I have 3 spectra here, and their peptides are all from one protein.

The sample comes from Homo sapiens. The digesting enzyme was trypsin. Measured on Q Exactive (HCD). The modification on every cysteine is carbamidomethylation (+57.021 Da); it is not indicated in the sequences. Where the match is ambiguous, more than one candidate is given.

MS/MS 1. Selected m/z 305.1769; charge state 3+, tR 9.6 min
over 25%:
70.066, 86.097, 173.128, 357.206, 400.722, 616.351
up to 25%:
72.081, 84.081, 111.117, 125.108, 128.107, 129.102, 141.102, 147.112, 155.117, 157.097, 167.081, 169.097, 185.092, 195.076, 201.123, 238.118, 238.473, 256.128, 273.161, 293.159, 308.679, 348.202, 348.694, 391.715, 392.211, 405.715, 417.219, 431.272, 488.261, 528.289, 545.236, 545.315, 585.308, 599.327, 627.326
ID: LSPANQRK (good)
Assignments: 70.066 imm(P), 84.081 imm(K-NH3), 86.097 imm(L/I), 129.102 y1-H2O, 141.102 int(PA-CO), 147.112 y1, 157.097 int(SP-CO), 167.081 int(SP-H2O), 169.097 int(PA), 173.128 a2, 185.092 int(SP), 201.123 b2, 238.118 int(SPA-H2O), 238.473 y6(3+), 256.128 int(SPA), 273.161 y4(2+), 308.679 y5(2+), 348.694 y6-NH3(2+), 357.206 y6(2+), 391.715 y7-H2O(2+), 392.211 y7-NH3(2+), 400.722 y7(2+), 431.272 y3, 528.289 y4-NH3, 545.315 y4, 599.327 y5-NH3, 616.351 y5

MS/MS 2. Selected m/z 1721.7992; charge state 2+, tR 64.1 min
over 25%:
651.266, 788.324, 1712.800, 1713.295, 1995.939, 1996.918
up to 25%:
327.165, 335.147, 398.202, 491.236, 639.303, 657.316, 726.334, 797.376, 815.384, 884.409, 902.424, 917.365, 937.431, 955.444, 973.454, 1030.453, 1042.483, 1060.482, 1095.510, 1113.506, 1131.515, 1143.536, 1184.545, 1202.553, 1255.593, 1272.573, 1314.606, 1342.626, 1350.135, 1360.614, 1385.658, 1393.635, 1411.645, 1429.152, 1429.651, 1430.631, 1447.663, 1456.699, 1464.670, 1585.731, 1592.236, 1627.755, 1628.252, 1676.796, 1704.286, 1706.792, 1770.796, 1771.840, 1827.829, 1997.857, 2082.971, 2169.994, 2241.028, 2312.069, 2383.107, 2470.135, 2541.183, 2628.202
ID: STAPSAAASASASAAASSPAGGGAEALELLEHCGVCR (firm)
Assignments: 327.165 int(APSA), 335.147 y2, 398.202 int(PSAAA), 491.236 y4, 639.303 b8-H2O, 651.266 y5, 657.316 b8, 726.334 b9-H2O, 788.324 y6, 797.376 b10-H2O, 815.384 b10, 884.409 b11-H2O, 902.424 b11, 917.365 y7, 955.444 b12-H2O, 973.454 b12, 1030.453 y8, 1042.483 b13-H2O, 1060.482 b13, 1113.506 b14-H2O, 1131.515 b14, 1143.536 y9, 1184.545 b15-H2O, 1202.553 b15, 1255.593 b16-H2O, 1272.573 y10, 1314.606 y27(2+), 1342.626 b17-H2O, 1350.135 y28(2+), 1360.614 b17, 1385.658 y11, 1393.635 y29(2+), 1429.152 y30(2+), 1429.651 b18-H2O, 1447.663 b18, 1456.699 y12, 1464.670 y31(2+), 1585.731 y13, 1592.236 y34(2+), 1627.755 y35(2+), 1628.252 y35(2+) M+1, 1712.800 prec-H2O(2+), 1713.295 prec-NH3(2+), 1770.796 y16, 1827.829 y17, 1995.939 y19, 2082.971 y20, 2169.994 y21, 2241.028 y22, 2312.069 y23, 2383.107 y24, 2470.135 y25, 2541.183 y26, 2628.202 y27

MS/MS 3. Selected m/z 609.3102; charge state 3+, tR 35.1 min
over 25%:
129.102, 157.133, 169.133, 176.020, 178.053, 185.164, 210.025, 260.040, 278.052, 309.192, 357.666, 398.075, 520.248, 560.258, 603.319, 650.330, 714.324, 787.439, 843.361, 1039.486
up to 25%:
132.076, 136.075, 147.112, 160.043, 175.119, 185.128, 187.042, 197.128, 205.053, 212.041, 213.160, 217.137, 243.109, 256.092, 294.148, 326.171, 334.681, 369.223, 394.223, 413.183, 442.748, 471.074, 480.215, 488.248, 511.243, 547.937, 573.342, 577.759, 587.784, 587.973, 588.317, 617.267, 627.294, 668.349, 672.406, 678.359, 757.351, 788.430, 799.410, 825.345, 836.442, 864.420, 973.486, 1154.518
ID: ALKM[Oxidation]IVDPVEPHGEM[Oxidation]K (firm)
Assignments: 129.102 y1-H2O, 147.112 y1, 157.133 a2, 169.133 int(PV-CO), 185.128 b2, 185.164 int(IV-CO), 197.128 int(PV), 213.160 int(IV), 294.148 y2, 326.171 int(PVE), 357.666 y6(2+), 394.223 b7(2+), 413.183 y7-H2O(2+), 442.748 b8(2+), 480.215 y4, 488.248 y9-CH4SO(2+), 511.243 y9-H2O(2+), 520.248 y9(2+), 547.937 y14(3+), 573.342 b5, 577.759 y10(2+), 617.267 y5, 627.294 y11(2+), 672.406 b6, 714.324 y6, 757.351 y13(2+), 787.439 b7, 825.345 y7-H2O, 843.361 y7, 1039.486 y9, 1154.518 y10

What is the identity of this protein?
Transcription intermediary factor 1-beta (TRIM28, Q13263).

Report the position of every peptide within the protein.
STAPSAAASASASAAASSPAGGGAEALELLEHCGVCR (33-69), ALKMIVDPVEPHGEMK (375-390), LSPANQRK (696-703).

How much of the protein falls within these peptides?
The peptides cover 61 of the 835 residues, i.e. 7%.